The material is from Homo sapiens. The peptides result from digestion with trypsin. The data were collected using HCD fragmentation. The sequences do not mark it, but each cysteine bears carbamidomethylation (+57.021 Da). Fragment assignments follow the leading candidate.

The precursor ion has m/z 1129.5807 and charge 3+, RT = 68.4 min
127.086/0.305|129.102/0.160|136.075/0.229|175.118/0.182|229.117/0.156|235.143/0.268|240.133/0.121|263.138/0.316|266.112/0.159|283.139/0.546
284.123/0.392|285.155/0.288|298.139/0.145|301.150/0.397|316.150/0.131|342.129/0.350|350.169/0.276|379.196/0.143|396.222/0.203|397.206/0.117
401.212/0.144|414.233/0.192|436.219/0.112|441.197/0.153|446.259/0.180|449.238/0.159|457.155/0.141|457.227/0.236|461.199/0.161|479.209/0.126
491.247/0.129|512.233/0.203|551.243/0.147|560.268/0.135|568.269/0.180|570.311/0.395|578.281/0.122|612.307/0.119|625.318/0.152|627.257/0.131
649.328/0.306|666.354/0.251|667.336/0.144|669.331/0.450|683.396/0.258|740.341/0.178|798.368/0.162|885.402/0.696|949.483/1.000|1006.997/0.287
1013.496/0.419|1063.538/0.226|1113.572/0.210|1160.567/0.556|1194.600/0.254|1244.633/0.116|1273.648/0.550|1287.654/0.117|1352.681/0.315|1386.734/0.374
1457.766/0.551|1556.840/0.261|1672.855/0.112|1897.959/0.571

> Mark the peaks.
y1 175.118, y3 401.212, y5 612.307, y6 669.331, y7 798.368, y8 885.402, y9 1013.496, y10 1160.567, y11 1273.648, y12 1386.734, y13 1457.766, y14 1556.840, y17 1897.959, y17^2+ 949.483, y18^2+ 1006.997, y19^2+ 1063.538, y21^2+ 1194.600, y23^2+ 1287.654, b2 301.150, b3 414.233, b2-H2O 283.139, b2-NH3 284.123, b3-H2O 396.222, b3-NH3 397.206, b5-NH3 568.269, b6-H2O 666.354, b6-NH3 667.336, b9-H2O^2+ 491.247, internal-VE 229.117, internal-VY-CO 235.143, internal-VY 263.138, internal-LGN 285.155, internal-VES-H2O 298.139, internal-VES 316.150, internal-DPE 342.129, internal-SVY 350.169, internal-PEDV 441.197, internal-SVYV 449.238, internal-DPED 457.155, internal-ESVY 479.209, internal-PEDVA 512.233, internal-PEDVAL 625.318, Imm-Y 136.075

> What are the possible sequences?
[+43.0058]-EKLGNVESVYVIDPEDVALLFKSEGPNPER - 98%

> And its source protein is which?
Cholesterol side-chain cleavage enzyme, mitochondrial (CYP11A1, P05108), residues 91 to 120.

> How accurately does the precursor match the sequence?
The calculated m/z is 1129.5753, so the error is +4.8 ppm.